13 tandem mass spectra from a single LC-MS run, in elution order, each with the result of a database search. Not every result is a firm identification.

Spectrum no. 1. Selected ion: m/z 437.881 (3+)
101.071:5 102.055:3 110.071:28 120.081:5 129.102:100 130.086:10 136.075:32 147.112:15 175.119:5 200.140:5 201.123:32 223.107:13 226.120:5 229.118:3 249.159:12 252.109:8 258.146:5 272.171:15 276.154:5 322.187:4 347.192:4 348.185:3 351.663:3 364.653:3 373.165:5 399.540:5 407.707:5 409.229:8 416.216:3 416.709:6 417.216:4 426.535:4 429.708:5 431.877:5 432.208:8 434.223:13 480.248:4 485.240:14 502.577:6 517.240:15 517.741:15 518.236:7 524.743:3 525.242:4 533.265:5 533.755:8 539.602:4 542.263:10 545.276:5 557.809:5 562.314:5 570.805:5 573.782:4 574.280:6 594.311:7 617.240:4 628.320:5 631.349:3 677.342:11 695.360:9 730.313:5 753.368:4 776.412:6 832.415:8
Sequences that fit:
  DLNHHTGQHPR, 99%
Peak labels: imm(Q) 101.071; imm(H) 110.071; y1 175.119; a2 201.123; b2 229.118; y2 272.171; y6++ 348.185; y10+++ 399.540; y7-H2O++ 407.707; y3 409.229; y7++ 416.709; p-H2O+++ 431.877; p-NH3+++ 432.208; y8++ 485.240; y9-H2O++ 533.265; y9-NH3++ 533.755; y9++ 542.263; y5 594.311; y6-H2O 677.342; y6 695.360; y7 832.415

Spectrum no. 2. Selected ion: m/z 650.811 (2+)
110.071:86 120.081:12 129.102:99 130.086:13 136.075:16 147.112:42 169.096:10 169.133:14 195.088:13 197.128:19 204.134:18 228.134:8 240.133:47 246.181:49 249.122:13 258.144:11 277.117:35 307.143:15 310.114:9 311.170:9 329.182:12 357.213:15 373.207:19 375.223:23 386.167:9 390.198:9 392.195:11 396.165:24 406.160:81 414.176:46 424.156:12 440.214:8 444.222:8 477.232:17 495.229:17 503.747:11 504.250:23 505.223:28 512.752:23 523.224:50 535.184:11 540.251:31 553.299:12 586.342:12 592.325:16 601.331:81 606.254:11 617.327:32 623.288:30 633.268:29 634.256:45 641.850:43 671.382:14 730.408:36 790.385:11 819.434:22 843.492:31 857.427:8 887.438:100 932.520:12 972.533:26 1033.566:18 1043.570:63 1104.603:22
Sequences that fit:
  EFHPGNNIGMGK, 99%
Peak labels: imm(H) 110.071; imm(F) 120.081; y1-H2O 129.102; y1-NH3 130.086; y1 147.112; y2 204.134; a2 249.122; b2 277.117; y4 392.195; b3-H2O 396.165; b3 414.176; y9++ 444.222; y10++ 512.752; y8 790.385; y9 887.438

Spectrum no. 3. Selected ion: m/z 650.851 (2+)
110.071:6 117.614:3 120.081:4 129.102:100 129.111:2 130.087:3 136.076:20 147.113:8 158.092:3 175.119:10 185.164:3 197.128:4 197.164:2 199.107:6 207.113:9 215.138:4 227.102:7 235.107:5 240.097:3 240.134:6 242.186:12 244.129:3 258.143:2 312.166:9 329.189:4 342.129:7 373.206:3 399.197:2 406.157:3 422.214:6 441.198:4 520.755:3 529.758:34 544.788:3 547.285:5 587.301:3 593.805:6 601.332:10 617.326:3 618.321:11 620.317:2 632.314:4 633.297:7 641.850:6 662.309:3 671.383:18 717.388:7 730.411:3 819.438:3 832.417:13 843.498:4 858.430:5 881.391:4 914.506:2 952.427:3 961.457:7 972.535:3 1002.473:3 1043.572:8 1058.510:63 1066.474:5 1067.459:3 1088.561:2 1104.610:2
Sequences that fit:
  LKPEDVATVGDR picked at isotope +1, 99%
Peak labels: y1-NH3 158.092; y1 175.119; int. TVG-H2O 240.134; b2 242.186; int. TVG 258.143; int. PED 342.129; int. PEDV 441.198; y10-H2O++ 520.755; y10++ 529.758; y5 547.285; y11++ 593.805; y6 618.321; y7 717.388; y8 832.417; y9 961.457; y10 1058.510

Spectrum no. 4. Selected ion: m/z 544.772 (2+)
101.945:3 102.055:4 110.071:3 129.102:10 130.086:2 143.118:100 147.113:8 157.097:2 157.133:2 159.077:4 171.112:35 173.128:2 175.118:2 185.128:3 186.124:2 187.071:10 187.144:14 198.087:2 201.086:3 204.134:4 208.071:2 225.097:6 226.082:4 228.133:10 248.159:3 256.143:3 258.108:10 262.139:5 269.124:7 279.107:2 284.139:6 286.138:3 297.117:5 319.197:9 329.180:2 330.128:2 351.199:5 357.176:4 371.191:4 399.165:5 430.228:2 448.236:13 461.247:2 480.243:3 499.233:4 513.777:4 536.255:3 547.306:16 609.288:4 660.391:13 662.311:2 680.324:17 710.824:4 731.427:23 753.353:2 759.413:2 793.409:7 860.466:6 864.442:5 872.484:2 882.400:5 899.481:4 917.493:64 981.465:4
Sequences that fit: not identified

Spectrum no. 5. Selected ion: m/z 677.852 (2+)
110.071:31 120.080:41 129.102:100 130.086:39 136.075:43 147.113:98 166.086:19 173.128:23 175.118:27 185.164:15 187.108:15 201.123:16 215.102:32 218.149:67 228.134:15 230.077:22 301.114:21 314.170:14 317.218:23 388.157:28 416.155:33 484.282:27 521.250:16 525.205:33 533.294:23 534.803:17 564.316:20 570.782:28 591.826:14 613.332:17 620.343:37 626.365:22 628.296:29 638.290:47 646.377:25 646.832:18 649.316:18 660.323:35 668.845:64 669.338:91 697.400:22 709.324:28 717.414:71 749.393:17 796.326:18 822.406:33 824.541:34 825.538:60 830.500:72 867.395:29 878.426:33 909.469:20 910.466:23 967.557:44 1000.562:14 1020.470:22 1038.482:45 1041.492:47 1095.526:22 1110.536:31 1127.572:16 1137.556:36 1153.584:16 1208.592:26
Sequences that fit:
  N(+0.98)GNTHLALSEVAK, 99%
Peak labels: imm(H) 110.071; y1-H2O 129.102; y1-NH3 130.086; y1 147.113; y2-NH3 201.123; y2 218.149; y3 317.218; y9++ 484.282; b5 525.205; y5 533.294; y10++ 534.803; y11++ 591.826; y12++ 620.343; b6 638.290; y6 646.377; p-H2O++ 668.845; p-NH3++ 669.338; b7 709.324; y7 717.414; b8 822.406; y8 830.500; y9 967.557; b10-H2O 1020.470; b10 1038.482; b11 1137.556; b12 1208.592

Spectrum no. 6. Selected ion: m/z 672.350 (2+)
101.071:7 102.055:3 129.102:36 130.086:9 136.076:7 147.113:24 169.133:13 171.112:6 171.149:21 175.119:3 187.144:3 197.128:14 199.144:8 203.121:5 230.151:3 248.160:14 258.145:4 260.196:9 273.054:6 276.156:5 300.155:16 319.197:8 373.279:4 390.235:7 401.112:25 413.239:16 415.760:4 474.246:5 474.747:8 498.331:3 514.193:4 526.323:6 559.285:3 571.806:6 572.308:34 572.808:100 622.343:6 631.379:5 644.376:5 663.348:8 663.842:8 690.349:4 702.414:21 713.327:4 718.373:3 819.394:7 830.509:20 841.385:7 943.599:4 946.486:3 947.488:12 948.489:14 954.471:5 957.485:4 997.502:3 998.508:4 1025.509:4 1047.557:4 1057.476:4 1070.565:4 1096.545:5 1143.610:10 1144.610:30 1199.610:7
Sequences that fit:
  C(+39.99)EQIKAQIAATK, 75%
Peak labels: imm(Q) 101.071; imm(E) 102.055; y1-H2O 129.102; y1-NH3 130.086; y1 147.113; y2-H2O 230.151; y2 248.160; b2 273.054; y3 319.197; y4 390.235; b3 401.112; y8++ 415.760; b4 514.193; y6 631.379; p-H2O++ 663.348; p-NH3++ 663.842; y7 702.414; b6 713.327; y8 830.509; b7 841.385; y9 943.599; b8 954.471; b9 1025.509; b10 1096.545

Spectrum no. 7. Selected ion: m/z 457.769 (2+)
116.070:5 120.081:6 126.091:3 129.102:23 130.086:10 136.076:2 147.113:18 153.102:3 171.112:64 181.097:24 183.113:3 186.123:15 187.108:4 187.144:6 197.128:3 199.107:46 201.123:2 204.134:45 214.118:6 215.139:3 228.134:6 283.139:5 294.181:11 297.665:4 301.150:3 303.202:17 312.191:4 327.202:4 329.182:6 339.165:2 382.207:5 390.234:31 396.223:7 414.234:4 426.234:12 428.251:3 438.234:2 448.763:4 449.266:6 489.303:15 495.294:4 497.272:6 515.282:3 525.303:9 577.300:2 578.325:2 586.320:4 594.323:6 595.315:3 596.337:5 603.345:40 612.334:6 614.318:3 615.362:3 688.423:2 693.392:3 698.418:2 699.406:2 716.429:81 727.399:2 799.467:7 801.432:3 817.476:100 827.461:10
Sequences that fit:
  PTLNVSVGK, 99%
Peak labels: y1-H2O 129.102; y1-NH3 130.086; y1 147.113; a2 171.112; b2-H2O 181.097; y2-H2O 186.123; y2-NH3 187.108; int. TL-CO 187.144; int. TL-H2O 197.128; b2 199.107; y2 204.134; int. NV 214.118; int. TL 215.139; int. LN 228.134; int. NVS-H2O 283.139; b3-H2O 294.181; int. NVS 301.150; y3 303.202; b3 312.191; int. LNV 327.202; int. TLN 329.182; y4 390.234; int. LNVS 414.234; b4 426.234; int. TLNV 428.251; p-H2O++ 448.763; y5 489.303; b5 525.303; y6-NH3 586.320; b6-H2O 594.323; y6 603.345; b6 612.334; b7-H2O 693.392; y7-H2O 698.418; y7-NH3 699.406; y7 716.429; y8-H2O 799.467; y8 817.476

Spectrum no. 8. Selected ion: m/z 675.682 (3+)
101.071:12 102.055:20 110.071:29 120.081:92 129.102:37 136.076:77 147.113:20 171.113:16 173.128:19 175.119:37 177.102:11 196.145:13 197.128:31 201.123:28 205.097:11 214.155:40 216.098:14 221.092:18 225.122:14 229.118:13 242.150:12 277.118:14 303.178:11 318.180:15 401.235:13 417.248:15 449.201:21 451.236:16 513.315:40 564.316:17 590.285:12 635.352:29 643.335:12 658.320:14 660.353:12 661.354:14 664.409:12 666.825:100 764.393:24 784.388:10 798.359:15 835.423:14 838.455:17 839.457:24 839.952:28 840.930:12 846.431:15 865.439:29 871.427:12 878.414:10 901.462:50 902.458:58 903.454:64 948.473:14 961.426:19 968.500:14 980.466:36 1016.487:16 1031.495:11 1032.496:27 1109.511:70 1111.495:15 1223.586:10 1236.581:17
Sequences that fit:
  KPEPIVHIEDLEAYNEK picked at isotope +1, 50%
Peak labels: imm(E) 102.055; imm(H) 110.071; y1-H2O 129.102; imm(Y) 136.076; y1 147.113; b7++ 401.235; b6 664.409; y14++ 835.423; y16++ 948.473; y10 1223.586

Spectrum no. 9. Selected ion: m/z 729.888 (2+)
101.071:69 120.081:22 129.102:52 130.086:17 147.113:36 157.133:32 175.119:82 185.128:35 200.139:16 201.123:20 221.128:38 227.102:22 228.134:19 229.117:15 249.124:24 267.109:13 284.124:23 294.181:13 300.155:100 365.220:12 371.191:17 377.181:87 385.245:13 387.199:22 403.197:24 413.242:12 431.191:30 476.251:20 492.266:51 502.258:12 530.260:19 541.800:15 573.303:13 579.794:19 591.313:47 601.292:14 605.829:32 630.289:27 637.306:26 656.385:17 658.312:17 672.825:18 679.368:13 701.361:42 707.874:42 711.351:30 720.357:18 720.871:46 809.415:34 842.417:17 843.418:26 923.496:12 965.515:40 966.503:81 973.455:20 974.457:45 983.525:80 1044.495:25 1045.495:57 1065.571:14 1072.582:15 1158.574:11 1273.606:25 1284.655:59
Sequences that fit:
  TFQVPTEIRPDR, 99%
Peak labels: imm(Q) 101.071; imm(F) 120.081; y1 175.119; a2 221.128; b2 249.124; b3 377.181; y3 387.199; b4 476.251; y8++ 492.266; y9++ 541.800; b5 573.303; y10++ 605.829; y5 656.385; y11++ 679.368; y8-H2O 965.515; y8-NH3 966.503; y8 983.525; y9-NH3 1065.571; b9 1072.582; b11 1284.655

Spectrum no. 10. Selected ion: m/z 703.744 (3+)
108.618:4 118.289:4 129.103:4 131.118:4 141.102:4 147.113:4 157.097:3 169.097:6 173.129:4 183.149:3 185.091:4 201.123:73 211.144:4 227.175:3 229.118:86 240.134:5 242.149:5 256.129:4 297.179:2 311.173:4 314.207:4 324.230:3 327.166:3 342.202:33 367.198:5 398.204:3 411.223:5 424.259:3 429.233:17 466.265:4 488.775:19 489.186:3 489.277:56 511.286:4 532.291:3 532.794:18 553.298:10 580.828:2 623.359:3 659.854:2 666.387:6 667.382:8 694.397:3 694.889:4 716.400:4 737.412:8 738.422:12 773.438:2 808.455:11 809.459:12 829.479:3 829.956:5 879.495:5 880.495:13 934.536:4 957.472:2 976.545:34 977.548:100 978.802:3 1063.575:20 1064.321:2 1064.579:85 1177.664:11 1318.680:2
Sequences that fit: none found

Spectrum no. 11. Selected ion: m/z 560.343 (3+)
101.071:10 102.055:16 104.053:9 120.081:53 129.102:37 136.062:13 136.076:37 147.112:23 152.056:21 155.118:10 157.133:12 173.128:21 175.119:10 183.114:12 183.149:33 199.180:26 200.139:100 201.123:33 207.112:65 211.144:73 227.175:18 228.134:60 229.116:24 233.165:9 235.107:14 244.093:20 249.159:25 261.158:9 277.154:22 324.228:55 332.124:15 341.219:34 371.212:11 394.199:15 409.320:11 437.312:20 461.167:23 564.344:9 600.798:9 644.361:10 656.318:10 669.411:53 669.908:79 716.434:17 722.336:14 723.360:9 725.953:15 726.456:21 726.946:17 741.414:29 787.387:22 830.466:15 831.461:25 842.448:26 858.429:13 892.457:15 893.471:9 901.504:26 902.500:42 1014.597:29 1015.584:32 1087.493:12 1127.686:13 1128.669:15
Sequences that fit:
  NLLPLIIAN(+0.98)GGVDKIK, 95%
Peak labels: y1-H2O 129.102; y1 147.112; a2 200.139; b2 228.134; int. AN(+0.98)G 244.093; int. LLP 324.228; b3 341.219; int. LLPL 437.312; y13++ 669.908; y7 716.434; y14++ 726.456; y8 831.461; y9 902.500; y10 1015.584; y11 1128.669

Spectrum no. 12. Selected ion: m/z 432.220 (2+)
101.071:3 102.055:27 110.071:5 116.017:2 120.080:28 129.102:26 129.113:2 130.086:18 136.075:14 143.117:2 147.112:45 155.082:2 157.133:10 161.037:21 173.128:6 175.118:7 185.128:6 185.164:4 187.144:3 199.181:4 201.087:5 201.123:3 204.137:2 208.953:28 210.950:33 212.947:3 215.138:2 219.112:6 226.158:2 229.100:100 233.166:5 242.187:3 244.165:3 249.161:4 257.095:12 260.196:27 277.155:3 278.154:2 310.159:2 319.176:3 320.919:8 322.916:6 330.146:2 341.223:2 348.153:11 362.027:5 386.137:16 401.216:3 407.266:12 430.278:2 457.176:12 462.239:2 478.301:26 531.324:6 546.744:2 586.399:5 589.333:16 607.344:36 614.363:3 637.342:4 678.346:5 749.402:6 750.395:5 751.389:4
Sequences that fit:
  C(+39.99)IEAFIK, 70%
Peak labels: imm(E) 102.055; a1 116.017; imm(F) 120.080; y1-H2O 129.102; y1-NH3 130.086; y1 147.112; int. EA 201.087; int. AF 219.112; a2 229.100; y2-H2O 242.187; b2 257.095; y2 260.196; int. EAF-H2O 330.146; int. EAF 348.153; b3 386.137; y3 407.266; b4 457.176; y4 478.301; y5-H2O 589.333; y5 607.344

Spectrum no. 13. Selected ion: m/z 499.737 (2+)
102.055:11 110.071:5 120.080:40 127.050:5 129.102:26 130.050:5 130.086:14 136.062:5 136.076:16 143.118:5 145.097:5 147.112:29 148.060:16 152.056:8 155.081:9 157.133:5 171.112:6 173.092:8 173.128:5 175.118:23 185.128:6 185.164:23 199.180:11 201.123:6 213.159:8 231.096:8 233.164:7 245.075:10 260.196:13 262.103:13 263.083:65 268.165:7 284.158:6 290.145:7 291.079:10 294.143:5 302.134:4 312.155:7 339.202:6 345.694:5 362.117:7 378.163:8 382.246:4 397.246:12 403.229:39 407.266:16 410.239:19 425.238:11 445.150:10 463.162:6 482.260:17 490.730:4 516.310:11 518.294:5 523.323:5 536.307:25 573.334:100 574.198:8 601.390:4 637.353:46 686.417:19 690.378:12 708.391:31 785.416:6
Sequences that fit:
  C(+39.99)FATEFLK, 75%
Peak labels: imm(E) 102.055; imm(F) 120.080; y1-H2O 129.102; y1-NH3 130.086; y1 147.112; y2 260.196; a2 263.083; b2 291.079; int. ATE 302.134; y6-H2O++ 345.694; b3 362.117; int. TEF 378.163; y3 407.266; b4-H2O 445.150; b4 463.162; p-H2O++ 490.730; y4-H2O 518.294; y4 536.307; b5-H2O 574.198; y5 637.353; y6-H2O 690.378; y6 708.391

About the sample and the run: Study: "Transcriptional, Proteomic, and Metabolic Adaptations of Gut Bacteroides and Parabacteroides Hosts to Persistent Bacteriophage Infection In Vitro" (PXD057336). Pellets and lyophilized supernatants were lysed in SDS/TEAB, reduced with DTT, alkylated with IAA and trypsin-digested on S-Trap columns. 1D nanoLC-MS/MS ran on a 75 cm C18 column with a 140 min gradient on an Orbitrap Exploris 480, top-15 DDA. Enzyme used for proteolysis: trypsin. How were the spectra acquired? On Orbitrap Exploris 480, using HCD.